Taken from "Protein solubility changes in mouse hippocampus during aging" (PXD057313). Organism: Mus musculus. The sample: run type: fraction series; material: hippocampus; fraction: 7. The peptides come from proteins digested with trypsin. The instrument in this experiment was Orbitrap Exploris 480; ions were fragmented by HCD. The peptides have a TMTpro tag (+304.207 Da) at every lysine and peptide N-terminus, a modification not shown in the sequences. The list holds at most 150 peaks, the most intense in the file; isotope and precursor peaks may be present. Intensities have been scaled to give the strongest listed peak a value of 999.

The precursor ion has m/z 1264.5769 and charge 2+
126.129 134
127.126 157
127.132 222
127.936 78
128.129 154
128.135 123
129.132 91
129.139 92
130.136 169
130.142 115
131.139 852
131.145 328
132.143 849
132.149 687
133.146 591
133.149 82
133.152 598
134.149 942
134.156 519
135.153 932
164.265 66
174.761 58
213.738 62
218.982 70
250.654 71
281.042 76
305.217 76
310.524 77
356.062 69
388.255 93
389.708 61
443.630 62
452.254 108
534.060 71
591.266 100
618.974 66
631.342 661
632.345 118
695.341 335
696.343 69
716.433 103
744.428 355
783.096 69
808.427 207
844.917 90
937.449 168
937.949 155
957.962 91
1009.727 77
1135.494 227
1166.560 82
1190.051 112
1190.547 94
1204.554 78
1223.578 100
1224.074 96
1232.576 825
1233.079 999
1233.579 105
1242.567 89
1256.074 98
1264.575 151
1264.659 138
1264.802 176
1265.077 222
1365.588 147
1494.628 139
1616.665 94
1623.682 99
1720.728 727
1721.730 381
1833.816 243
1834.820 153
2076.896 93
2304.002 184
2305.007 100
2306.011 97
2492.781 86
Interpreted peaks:
126.129,reporter ion
127.126,reporter ion
127.132,reporter ion
128.129,reporter ion
128.135,reporter ion
129.132,reporter ion
129.139,reporter ion
130.136,reporter ion
130.142,reporter ion
131.139,reporter ion
131.145,reporter ion
132.143,reporter ion
132.149,reporter ion
133.146,reporter ion
133.149,reporter ion
133.152,reporter ion
134.149,reporter ion
134.156,reporter ion
135.153,reporter ion
305.217,intact tag
452.254,b1
591.266,y6
631.342,b3-CH4SO
632.345,b3-CH4SO M+1
695.341,b3
696.343,b3 M+1
744.428,b4-CH4SO
808.427,b4
1135.494,y11
1232.576,p-CH4SO++
1233.079,p-CH4SO++ M+1
1233.579,p-CH4SO++ M+2
1256.074,p-NH3++
1264.575,p++
1265.077,p++ M+1
1365.588,y13
1494.628,y14
1623.682,y15
1720.728,y16
1721.730,y16 M+1
1833.816,y17
1834.820,y17 M+1
2076.896,y19
What it could be: {"M(+15.99)QDIPEETESRDGEPTASES": "90%"}
Formula: C95[13C]7H163N25[15N]2O45S; Theoretical neutral mass: 2527.1193 Da; Backbone bonds with an ion: 8 of 19; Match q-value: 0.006; From protein: Rho guanine nucleotide exchange factor 2 (Arhgef2, Q60875); Position in protein: 966-985; Precursor neutral mass: 2527.139 Da